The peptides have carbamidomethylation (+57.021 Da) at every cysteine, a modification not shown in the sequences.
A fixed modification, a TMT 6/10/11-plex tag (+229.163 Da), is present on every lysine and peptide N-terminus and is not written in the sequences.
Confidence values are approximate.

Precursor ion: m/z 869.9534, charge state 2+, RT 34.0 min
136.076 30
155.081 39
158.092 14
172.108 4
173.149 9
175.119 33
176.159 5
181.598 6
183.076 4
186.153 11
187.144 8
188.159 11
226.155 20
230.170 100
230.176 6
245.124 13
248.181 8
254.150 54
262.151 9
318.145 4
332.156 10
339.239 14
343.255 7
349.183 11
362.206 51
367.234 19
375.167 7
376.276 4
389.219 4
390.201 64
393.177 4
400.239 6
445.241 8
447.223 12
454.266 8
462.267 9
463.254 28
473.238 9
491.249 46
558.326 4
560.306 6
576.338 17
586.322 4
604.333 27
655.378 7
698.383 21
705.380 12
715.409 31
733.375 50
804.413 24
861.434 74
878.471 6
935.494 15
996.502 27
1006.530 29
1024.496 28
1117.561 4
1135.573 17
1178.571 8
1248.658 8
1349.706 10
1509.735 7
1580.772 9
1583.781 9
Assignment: CTIEAGYPGVLSSR
Probability: 99%
Protein: Retinaldehyde-binding protein 1 (Rlbp1, A6JC48); Residues: 138-151; Species: Rattus norvegicus; Stretches of unproven order: P8-G9
Assigned peaks: y1 at 175.119, y2 at 262.151, y3 at 349.183, y4 at 462.267, y7 at 715.409, y8 at 878.471, y9 at 935.494, y10 at 1006.530, y11 at 1135.573, y12 at 1248.658, y13 at 1349.706, b1 at 390.201, b2 at 491.249, b3 at 604.333, b4 at 733.375, b5 at 804.413, b6 at 861.434, b7 at 1024.496, b9 at 1178.571, y1-NH3 at 158.092, y2-NH3 at 245.124, y3-NH3 at 332.156, y4-NH3 at 445.241, y7-NH3 at 698.383, y11-H2O at 1117.561, b2-H2O at 473.238, b3-H2O at 586.322, a1 at 362.206, a2 at 463.254, a3 at 576.338, a4 at 705.380, a7 at 996.502, PG internal at 155.081, PGV internal at 254.150, GYP internal at 318.145, PGVL internal at 367.234, GYPG internal at 375.167, PGVLS internal at 454.266, imm(Y) at 136.076, intact tag at 230.170

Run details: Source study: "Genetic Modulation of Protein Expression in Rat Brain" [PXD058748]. Organism(s): Rattus norvegicus. Sample details: material: whole brain. Enzyme: trypsin. Instrument = Orbitrap Fusion; fragmentation = HCD.